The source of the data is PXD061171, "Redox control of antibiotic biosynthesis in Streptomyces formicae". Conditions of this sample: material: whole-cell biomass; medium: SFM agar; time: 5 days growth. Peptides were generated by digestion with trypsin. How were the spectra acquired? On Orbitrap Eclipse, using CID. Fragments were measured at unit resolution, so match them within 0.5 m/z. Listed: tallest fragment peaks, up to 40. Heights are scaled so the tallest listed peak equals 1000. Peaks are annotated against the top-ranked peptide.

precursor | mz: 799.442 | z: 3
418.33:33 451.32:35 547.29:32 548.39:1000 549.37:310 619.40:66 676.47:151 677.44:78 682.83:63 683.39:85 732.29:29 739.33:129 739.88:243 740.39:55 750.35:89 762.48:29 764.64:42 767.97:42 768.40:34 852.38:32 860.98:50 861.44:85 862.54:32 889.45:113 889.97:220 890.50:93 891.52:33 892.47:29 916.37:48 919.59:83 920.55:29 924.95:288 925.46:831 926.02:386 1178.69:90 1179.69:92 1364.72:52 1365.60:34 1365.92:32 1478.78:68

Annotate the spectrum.
- y1 +K[TMTpro], 451.32
- y2 +P, 548.39
- y3 +A, 619.40
- y4 +G, 676.47
- y7 +GGE, 919.59
- b1 +[TMTpro]-I, 418.33
- b5, 762.48
- b8 +ETW, 1178.69
- b9 +W, 1364.72
- b9^2, 682.83
- b10^2 +I, 739.88
- b11^2 +G, 767.97
- b13^2 +GE, 861.44
- b14^2 +G, 889.45
- b15^2 +A, 925.46
- y2+i, 549.37
- y4+i, 677.44
- y7+i, 920.55
- b9+i, 1365.60

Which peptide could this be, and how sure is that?
[TMTpro]-ISGSLETWWIGGEGAPK[TMTpro] (99%)